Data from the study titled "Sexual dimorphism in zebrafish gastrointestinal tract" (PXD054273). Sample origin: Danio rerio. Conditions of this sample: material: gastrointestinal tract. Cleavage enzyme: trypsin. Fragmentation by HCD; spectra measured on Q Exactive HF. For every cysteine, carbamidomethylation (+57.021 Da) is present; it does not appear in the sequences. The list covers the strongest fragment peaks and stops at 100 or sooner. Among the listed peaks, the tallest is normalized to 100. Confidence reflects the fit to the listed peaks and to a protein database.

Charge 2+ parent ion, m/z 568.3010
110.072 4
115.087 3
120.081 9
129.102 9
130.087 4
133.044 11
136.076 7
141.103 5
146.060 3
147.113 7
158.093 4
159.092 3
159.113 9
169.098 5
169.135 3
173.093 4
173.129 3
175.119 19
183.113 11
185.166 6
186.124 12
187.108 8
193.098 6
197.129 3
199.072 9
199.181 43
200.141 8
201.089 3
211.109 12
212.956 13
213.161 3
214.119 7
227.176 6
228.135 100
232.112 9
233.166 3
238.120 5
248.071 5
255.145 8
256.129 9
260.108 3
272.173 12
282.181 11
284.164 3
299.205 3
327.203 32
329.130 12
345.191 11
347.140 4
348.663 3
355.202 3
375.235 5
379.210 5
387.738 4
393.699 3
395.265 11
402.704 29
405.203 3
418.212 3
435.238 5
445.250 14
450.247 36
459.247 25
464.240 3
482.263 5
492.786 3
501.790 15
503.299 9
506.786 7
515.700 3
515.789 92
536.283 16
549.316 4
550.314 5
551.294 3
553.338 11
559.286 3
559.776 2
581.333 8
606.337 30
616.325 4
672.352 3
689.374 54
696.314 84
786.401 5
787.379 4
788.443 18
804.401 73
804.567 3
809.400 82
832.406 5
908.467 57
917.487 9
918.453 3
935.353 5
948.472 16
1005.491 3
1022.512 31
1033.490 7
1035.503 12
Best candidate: INVICTYPR
Posterior probability: 99%
Modified residues: only the fixed ones | Molecular formula: C50H82N14O14S | Theoretical neutral mass: 1134.5856 Da | Matched intensity: 37% | Cleavages seen: 8 of 8 | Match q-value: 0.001 | Cleavage: one end was not made by the enzyme | Order taken from the database: none
Fragment assignments:
175.119: y1
272.173: y2
435.238: y3
536.283: y4
696.314: y5
348.663: y5²⁺
809.400: y6
405.203: y6²⁺
908.467: y7
1022.512: y8
228.135: b2
327.203: b3
158.093: y1-NH3
255.145: y2-NH3
418.212: y3-NH3
1005.491: y8-NH3
211.109: b2-NH3
200.141: a2
299.205: a3
133.044: immonium C(cam)
136.076: immonium Y